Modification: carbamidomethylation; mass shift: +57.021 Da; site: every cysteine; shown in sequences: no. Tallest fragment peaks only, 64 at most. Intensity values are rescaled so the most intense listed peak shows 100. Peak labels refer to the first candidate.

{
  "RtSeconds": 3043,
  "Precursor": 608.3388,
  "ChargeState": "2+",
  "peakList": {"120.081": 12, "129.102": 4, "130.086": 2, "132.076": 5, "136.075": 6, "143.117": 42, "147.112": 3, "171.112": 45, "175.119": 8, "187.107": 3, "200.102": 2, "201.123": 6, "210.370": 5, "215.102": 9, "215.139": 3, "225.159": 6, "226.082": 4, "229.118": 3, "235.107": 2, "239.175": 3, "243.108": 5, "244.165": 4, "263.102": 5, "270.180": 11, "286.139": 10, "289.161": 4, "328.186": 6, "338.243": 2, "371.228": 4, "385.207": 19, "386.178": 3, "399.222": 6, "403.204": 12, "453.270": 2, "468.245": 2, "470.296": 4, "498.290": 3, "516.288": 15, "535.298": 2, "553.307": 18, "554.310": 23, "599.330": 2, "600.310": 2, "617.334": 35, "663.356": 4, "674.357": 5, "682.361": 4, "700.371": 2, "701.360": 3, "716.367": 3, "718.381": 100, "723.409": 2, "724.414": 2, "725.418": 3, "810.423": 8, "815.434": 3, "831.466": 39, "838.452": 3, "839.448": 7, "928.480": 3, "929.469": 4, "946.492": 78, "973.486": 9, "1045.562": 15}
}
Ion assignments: 143.117 = a2; 171.112 = b2; 175.119 = y1; 187.107 = internal VD-CO; 201.123 = internal DI-CO; 215.102 = internal VD; 215.139 = internal IT; 229.118 = internal DI; 270.180 = b3; 289.161 = y2; 328.186 = internal LVD; 385.207 = b4; 386.178 = y3-NH3; 403.204 = y3; 470.296 = a5; 498.290 = b5; 516.288 = y4; 600.310 = y5-NH3; 617.334 = y5; 700.371 = y6-H2O; 701.360 = y6-NH3; 718.381 = y6; 831.466 = y7; 928.480 = y8-H2O; 929.469 = y8-NH3; 946.492 = y8; 1045.562 = y9
Best match: GLVDITTLNNR
Match probability: 99%
Modifications: none
Matched intensity: 71%
Cleavages seen: 9 of 10

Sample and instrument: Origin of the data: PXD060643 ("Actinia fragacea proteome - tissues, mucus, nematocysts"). The sample derives from Actinia fragacea. Protein digestion was performed with trypsin. The spectra were recorded on Q Exactive HF.